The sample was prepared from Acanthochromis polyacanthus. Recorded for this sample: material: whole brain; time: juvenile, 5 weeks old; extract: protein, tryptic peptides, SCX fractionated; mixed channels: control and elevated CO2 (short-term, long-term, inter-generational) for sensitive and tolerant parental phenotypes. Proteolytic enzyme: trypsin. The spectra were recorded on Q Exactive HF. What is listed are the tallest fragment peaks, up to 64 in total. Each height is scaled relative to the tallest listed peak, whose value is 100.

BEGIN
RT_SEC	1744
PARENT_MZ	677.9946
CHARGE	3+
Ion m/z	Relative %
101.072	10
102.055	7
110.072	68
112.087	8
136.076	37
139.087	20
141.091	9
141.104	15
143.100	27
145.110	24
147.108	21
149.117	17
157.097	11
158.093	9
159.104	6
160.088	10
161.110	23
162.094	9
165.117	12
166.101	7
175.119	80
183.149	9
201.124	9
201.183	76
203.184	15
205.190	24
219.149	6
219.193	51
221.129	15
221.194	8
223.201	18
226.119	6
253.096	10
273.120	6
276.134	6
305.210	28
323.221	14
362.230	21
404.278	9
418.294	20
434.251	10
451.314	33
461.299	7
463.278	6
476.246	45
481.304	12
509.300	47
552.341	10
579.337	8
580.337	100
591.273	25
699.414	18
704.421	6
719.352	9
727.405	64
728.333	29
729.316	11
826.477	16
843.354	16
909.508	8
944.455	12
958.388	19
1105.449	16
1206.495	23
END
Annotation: y1 +R at 175.119 | y4 +SVD at 476.246 | y5 +D at 591.273 | y6 +H at 728.333 | y7 +D at 843.354 | y8 +D at 958.388 | y9 +F at 1105.449 | y10 +T at 1206.495 | b1 +[iTRAQ8plex]-G at 362.230 | b2 +F at 509.300 | b3 +A at 580.337 | b4 +F at 727.405 | b5 +V at 826.477 | y1-NH3 at 158.093 | y2-NH3 at 273.120 | b6-H2O at 909.508 | a2 at 481.304 | a3 at 552.341 | a4 at 699.414 | int(VT) at 201.124 | Imm-H at 110.072 | Imm-R-NH3 at 112.087 | intact tag at 305.210
Candidate: [iTRAQ8plex]-GFAFVTFDDHDSVDR (99%)
Modified residues: an iTRAQ 8-plex tag on the N-terminus
Precursor error: -1.0 ppm
Share of listed intensity explained: 51%
Protein's organism: Acanthochromis polyacanthus
Neutral mass: 2030.962 Da